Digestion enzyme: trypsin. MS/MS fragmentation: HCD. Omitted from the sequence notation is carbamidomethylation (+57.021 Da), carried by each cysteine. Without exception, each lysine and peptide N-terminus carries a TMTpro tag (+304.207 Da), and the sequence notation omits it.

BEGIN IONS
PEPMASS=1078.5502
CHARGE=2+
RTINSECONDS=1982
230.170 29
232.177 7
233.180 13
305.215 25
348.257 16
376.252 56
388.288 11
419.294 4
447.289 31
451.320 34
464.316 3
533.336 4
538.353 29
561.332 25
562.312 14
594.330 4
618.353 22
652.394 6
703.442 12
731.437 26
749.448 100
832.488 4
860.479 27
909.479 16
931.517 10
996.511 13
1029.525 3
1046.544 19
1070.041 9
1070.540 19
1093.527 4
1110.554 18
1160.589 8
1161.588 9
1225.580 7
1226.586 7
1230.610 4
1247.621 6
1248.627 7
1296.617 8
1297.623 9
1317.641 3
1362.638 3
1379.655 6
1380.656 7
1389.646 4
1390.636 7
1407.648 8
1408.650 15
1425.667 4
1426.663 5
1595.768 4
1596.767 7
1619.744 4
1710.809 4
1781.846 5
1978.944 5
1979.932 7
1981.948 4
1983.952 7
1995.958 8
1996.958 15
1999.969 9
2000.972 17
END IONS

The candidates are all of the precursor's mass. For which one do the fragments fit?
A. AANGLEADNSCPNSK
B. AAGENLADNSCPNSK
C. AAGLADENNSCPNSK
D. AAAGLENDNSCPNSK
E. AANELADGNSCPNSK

Candidate A.

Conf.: very high, 99%
Fragment assignments: 305.215: tag ion | 348.257: a_1 | 376.252: b_1 | 419.294: a_2 | 447.289: b_2 | 451.320: y_1 | 533.336: a_3 | 538.353: y_2 | 561.332: b_3 | 618.353: b_4 | 652.394: y_3 | 703.442: a_5 | 731.437: b_5 | 749.448: y_4 | 832.488: a_6 | 860.479: b_6 | 909.479: y_5 | 931.517: b_7 | 996.511: y_6 | 1029.525: b_8-17 | 1046.544: b_8 | 1070.041: parent-17^2+ | 1070.540: parent-17^2+ isotope | 1093.527: y_7-17 | 1110.554: y_7 | 1160.589: b_9 | 1161.588: b_9 isotope | 1225.580: y_8 | 1226.586: y_8 isotope | 1247.621: b_10 | 1248.627: b_10 isotope | 1296.617: y_9 | 1297.623: y_9 isotope | 1379.655: a_11 | 1380.656: a_11 isotope | 1389.646: b_11-18 | 1390.636: b_11-17 | 1407.648: b_11 | 1425.667: y_10 | 1426.663: y_10 isotope | 1595.768: y_12 | 1596.767: y_12 isotope